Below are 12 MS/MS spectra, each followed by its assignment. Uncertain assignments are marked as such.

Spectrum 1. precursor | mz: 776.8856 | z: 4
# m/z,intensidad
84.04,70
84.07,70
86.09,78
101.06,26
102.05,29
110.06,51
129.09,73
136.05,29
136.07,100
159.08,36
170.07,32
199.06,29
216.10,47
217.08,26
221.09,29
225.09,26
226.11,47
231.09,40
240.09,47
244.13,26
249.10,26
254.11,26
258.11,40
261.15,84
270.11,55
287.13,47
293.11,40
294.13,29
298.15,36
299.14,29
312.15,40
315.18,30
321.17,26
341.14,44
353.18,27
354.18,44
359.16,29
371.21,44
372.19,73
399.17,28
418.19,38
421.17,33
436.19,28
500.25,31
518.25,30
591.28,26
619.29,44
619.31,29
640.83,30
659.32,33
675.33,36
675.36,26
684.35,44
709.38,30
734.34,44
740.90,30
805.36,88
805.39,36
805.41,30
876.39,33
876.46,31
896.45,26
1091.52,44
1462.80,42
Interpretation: KWTQELQHTQSIYEQISQAADTEQNK
Certainty: 65%
Lower-ranked matches: KWTQELQHTQSIYEQISKAADTEQNK 25%
More than one sequence is compatible with the scan.
Peak identities (top candidate):
258.11,int. AAD
261.15,y2
315.18,b2
359.16,y6-NH3 2+
372.19,y3-NH3
421.17,int. YEQ
500.25,y4-H2O
518.25,y4
619.31,y5
640.83,b10 2+
675.33,b11-H2O 2+
684.35,b11 2+
734.34,y6
805.36,y7
876.39,y8
896.45,b7-H2O

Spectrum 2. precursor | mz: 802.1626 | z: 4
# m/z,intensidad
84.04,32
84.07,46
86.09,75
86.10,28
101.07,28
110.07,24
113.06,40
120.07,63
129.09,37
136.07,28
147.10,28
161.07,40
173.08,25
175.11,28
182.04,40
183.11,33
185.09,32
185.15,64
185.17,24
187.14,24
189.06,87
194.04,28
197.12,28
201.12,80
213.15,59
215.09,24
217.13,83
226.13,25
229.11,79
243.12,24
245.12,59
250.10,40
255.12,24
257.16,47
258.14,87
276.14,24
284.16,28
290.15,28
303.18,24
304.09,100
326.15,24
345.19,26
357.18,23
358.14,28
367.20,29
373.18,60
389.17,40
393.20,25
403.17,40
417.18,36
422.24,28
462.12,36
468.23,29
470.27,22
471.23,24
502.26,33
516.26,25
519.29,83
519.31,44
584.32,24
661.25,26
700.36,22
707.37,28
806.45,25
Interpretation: no peptide assigned

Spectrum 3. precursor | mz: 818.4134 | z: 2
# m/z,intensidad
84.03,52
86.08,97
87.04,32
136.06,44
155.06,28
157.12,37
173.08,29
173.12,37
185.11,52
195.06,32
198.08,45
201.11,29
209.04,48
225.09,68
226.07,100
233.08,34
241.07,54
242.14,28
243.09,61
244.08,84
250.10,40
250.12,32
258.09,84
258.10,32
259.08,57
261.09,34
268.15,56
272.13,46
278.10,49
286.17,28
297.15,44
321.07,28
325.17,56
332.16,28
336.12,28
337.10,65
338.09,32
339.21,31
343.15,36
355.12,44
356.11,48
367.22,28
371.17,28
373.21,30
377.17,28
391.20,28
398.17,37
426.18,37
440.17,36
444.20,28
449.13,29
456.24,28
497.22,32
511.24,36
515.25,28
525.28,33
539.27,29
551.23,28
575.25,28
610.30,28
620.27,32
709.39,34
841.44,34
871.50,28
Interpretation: unidentified

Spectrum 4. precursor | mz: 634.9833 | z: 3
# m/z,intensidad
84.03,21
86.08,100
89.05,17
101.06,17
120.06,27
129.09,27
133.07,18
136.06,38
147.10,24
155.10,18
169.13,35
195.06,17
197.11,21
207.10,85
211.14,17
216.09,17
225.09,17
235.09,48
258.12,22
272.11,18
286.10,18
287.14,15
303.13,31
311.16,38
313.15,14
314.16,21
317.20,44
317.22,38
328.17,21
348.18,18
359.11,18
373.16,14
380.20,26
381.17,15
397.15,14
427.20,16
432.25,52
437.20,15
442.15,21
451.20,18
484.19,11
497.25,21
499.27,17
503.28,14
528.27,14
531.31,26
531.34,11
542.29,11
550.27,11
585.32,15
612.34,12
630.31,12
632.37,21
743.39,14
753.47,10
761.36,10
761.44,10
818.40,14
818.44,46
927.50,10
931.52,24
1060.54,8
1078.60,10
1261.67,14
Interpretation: AY(+79.97)LPVNSFLGETVDGIK
Certainty: 65%
Lower-ranked matches: AYLPVNS(+79.97)FLGETVDGIK 25%
Same sequence; the site is what is uncertain.
Peak identities (top candidate):
317.22,y3
432.25,y4
531.31,y5
632.37,y6
743.39,y7-H2O
818.44,y8
931.52,y9
1078.60,y10
1261.67,y12-H2O

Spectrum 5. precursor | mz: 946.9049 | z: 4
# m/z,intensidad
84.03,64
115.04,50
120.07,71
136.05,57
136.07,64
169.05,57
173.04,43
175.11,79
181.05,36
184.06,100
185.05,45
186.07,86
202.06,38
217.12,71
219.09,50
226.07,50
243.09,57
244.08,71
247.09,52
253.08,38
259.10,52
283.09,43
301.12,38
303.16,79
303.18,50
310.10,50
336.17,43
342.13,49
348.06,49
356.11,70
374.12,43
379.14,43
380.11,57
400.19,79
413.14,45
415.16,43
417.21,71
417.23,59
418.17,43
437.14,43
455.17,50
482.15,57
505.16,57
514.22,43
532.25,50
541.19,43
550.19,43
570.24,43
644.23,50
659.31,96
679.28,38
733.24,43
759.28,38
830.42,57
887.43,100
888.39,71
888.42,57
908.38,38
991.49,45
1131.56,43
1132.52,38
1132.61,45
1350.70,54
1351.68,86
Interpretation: unidentified

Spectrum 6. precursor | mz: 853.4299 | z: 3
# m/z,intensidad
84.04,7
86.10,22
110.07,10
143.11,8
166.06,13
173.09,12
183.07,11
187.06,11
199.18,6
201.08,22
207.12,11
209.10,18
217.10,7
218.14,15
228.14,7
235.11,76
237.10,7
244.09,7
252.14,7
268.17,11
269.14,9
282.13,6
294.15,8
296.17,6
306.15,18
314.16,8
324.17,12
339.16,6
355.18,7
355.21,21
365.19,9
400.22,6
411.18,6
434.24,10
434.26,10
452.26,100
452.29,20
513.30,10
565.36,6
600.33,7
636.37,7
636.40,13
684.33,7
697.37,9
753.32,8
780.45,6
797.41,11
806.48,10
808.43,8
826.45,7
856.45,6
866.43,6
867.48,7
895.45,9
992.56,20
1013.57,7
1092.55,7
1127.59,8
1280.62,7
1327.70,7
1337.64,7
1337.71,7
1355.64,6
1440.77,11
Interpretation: EAILNRES(+79.97)QSSTGIGEGIAIPHAK
Certainty: 25%
Lower-ranked matches: EAILNRESQSS(+79.97)TGIGEGIAIPHAK 25%; EAILNRESQS(+79.97)STGIGEGIAIPHAK 20%; EAILNRESQSST(+79.97)GIGEGIAIPHAK 15%
Same sequence; the site is what is uncertain.
Peak identities (top candidate):
86.10,Imm-L/I
183.07,b2-H2O
201.08,b2
218.14,y2
244.09,int. GEG
306.15,int. PHA
314.16,b3
355.21,y3
452.26,y4
636.37,y6
806.48,y8
808.43,b7-H2O
826.45,b7
895.45,b8-H3PO4
992.56,y10
1355.64,b13-H3PO4

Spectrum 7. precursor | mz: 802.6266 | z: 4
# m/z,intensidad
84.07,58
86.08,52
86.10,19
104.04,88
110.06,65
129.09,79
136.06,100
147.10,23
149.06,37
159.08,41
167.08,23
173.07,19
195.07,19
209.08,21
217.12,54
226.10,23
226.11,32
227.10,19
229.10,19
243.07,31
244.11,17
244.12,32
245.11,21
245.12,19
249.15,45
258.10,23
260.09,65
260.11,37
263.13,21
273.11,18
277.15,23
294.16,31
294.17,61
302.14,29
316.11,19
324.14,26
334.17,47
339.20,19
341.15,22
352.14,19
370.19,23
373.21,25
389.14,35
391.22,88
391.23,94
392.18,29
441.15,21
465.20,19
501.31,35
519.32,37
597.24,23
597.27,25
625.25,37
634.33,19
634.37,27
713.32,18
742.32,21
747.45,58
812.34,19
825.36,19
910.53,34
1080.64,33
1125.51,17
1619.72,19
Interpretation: MQEASNGKDTMTGHWEIMGLY(+79.97)IDKPFK
Certainty: 45%
Lower-ranked matches: MQEASNGKDT(+79.97)MTGHWEIMGLYIDKPFK 5%
Same sequence; the site is what is uncertain.
Peak identities (top candidate):
86.10,Imm-L/I
260.11,b2
277.15,y2-NH3
294.17,y2
389.14,b3
391.23,y3
519.32,y4
597.24,b11 2+
747.45,y6

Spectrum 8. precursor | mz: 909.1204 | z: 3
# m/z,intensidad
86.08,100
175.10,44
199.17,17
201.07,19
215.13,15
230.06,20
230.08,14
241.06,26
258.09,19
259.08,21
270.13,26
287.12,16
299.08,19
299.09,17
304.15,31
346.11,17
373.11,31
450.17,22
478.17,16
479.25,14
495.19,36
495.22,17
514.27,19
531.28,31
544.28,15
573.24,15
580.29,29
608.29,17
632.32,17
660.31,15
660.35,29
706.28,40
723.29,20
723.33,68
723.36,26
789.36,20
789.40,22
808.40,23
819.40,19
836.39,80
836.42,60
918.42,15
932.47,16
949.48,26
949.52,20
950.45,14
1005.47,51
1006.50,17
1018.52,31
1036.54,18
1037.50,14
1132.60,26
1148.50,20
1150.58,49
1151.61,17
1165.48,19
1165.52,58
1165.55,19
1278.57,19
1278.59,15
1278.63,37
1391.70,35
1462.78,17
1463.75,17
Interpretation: NNEHLDILSNIAIIC(+57.02)SEEENIER
Certainty: 90%
Lower-ranked matches: none close
Bond coverage: 10 of 22 | Residues whose order the peaks leave open: N1-H4, D6-I7, S9-I11, A12-I13, C15-S16, N20-R23
Peak identities:
478.17,b4-NH3
495.19,b4
495.22,int. EHLD
514.27,y4-NH3
531.28,y4
608.29,b5
632.32,b11 2+
706.28,b6-NH3
723.33,y12-NH3 2+
789.36,y6
808.40,a7
836.39,b7
918.42,y7
949.48,b8
1165.48,y9
1278.57,y10

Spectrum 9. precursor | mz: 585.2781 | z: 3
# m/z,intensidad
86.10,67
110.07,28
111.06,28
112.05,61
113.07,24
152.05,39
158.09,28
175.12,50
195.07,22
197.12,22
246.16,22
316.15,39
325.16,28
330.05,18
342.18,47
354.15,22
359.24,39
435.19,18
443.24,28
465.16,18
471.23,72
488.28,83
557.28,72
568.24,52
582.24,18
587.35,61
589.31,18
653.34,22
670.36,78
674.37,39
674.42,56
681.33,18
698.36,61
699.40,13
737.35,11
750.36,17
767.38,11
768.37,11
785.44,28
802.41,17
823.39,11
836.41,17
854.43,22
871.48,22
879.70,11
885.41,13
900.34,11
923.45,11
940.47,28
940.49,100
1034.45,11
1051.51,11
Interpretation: RNAENISS(+79.97)QSVEIAR
Certainty: 45%
Lower-ranked matches: RNAENIS(+79.97)SQSVEIAR 35%; RNAENISSQS(+79.97)VEIAR 15%
Same sequence; the site is what is uncertain.
Peak identities (top candidate):
86.10,Imm-L/I
158.09,y1-NH3
246.16,y2
325.16,b3-NH3
342.18,b3
359.24,y3
471.23,b4
488.28,y4
568.24,b5-NH3
587.35,y5
670.36,a6
681.33,b6-NH3
698.36,b6
767.38,b7-H2O
768.37,b7-NH3
871.48,y8-H3PO4

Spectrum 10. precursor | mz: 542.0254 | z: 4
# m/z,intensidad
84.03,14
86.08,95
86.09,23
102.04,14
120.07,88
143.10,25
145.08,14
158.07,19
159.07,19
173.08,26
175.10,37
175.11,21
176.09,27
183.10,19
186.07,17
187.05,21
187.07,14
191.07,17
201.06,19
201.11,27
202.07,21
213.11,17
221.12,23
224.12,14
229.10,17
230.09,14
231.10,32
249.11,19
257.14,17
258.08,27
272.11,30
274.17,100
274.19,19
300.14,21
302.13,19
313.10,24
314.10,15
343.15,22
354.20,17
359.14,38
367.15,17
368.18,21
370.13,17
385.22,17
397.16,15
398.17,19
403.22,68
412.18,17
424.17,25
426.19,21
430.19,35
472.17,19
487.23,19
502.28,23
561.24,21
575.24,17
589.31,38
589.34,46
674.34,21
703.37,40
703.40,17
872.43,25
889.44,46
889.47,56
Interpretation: MSGVDAIIFTAGIGENSVEVR
Certainty: 90%
Lower-ranked matches: none close
Bond coverage: 5 of 20 | Residues whose order the peaks leave open: M1-A6, I7-I13, G14-E15, S17-E19, V20-R21
Peak identities:
274.19,y2
385.22,y3-H2O
561.24,b6
589.34,y5
703.37,y6
889.44,y8

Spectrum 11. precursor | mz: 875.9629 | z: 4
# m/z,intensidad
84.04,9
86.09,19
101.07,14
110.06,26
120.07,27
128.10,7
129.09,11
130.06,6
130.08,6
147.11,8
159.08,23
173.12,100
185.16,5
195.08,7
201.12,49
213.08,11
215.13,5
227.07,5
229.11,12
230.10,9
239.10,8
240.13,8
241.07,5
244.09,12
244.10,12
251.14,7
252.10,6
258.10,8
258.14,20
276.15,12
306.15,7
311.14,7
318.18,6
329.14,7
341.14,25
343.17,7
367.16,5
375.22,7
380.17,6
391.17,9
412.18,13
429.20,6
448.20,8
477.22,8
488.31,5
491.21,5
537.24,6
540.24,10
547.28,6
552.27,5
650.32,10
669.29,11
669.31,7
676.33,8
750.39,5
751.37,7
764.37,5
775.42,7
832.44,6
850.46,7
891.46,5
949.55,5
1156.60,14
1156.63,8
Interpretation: TVLGFWGVQDLHTVVIEGHNAAPDQAQEIVEK
Certainty: 50%
Lower-ranked matches: PDQAQPAKEWIGPRNATEETIAHIWSDILGR with an M+1 precursor 10%
More than one sequence is compatible with the scan.
Peak identities (top candidate):
375.22,y3
488.31,y4
1156.60,y10

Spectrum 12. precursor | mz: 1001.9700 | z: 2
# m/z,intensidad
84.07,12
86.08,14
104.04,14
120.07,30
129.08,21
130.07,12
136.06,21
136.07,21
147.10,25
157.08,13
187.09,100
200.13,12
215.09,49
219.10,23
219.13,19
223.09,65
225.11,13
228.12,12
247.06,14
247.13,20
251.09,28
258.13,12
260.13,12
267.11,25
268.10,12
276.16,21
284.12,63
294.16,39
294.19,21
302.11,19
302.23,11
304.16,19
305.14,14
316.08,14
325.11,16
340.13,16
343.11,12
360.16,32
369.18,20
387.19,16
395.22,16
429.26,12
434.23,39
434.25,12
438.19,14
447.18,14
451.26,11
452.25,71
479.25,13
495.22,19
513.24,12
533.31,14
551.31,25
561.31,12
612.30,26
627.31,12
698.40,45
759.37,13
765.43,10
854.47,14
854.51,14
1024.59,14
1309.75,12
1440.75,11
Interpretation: DVSYMDS(+79.97)TGLGVFVGTFK
Certainty: 50%
Lower-ranked matches: DVS(+79.97)YMDSTGLGVFVGTFK 20%; DVSYMDST(+79.97)GLGVFVGTFK 15%
Same sequence; the site is what is uncertain.
Peak identities (top candidate):
294.19,y2
395.22,y3
434.25,y4-H2O
447.18,b4-H2O
452.25,y4
533.31,y5-H2O
551.31,y5
698.40,y6
854.47,y8
1024.59,y10

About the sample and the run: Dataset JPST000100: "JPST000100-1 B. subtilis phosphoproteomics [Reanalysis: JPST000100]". The specimen is from Bacillus subtilis. Proteolysis: trypsin. Instrument = TripleTOF 5600.